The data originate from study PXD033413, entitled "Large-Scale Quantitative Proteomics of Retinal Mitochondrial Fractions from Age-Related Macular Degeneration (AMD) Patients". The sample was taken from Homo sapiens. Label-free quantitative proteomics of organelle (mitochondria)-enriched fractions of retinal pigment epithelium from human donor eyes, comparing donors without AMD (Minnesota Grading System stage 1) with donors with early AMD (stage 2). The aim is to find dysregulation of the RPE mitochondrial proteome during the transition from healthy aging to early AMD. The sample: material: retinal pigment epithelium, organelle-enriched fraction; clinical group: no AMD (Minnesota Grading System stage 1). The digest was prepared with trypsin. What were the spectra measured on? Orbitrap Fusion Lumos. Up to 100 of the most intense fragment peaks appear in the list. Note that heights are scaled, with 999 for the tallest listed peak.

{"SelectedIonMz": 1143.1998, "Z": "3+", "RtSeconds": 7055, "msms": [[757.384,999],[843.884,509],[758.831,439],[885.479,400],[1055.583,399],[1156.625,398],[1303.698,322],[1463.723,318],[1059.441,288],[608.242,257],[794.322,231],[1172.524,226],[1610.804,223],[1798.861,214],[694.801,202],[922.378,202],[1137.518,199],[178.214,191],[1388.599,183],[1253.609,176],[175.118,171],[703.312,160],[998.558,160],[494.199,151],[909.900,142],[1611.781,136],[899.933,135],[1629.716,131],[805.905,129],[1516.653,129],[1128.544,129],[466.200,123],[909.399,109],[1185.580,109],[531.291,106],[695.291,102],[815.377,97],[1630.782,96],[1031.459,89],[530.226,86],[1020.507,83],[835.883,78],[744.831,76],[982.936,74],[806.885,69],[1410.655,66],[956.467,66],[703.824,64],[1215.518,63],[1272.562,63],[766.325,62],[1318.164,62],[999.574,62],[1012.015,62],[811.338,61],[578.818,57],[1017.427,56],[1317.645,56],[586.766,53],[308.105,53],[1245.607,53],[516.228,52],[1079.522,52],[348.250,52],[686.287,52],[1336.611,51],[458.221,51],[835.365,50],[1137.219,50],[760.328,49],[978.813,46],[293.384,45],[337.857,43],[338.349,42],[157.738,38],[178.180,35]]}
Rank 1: [Glu->pyro-Glu]-EGSTHNWQHITDQIGMFC[Carbamidomethyl]FTGLKPEQVER
Conf.: medium
Neutral mass: 3426.578 Da
Ions assigned:
m/z 757.38: y6
m/z 843.88: b15 2+
m/z 758.83: b13 2+
m/z 885.48: y7
m/z 1055.58: y9
m/z 1156.63: y10
m/z 1303.70: y11
m/z 1463.72: y12
m/z 1059.44: b9
m/z 608.24: b6
m/z 794.32: b7
m/z 1172.52: b10
m/z 1610.80: y13
m/z 1798.86: y15
m/z 694.80: b12 2+
m/z 922.38: b8
m/z 1137.52: precursor-NH3 3+
m/z 1388.60: b12
m/z 1253.61: y21 2+
m/z 175.12: y1
m/z 998.56: y8
m/z 494.20: b5
m/z 909.90: b16 2+ M+1
m/z 899.93: y15 2+
m/z 1629.72: b14
m/z 805.91: y13 2+
m/z 1516.65: b13
m/z 1128.54: y19 2+
m/z 909.40: b16 2+
m/z 531.29: y4
m/z 815.38: b14 2+
m/z 530.23: b9 2+
m/z 1020.51: y17 2+
m/z 982.94: b17 2+
m/z 956.47: y16 2+
m/z 1215.52: b21 2+
m/z 766.33: a7
m/z 578.82: y10 2+
m/z 1317.65: y22 2+
m/z 586.77: b10 2+
m/z 308.11: internal-FC[Carbamidomethyl]
m/z 686.29: b12-NH3 2+
m/z 458.22: internal-ITDQ
m/z 835.37: b15-NH3 2+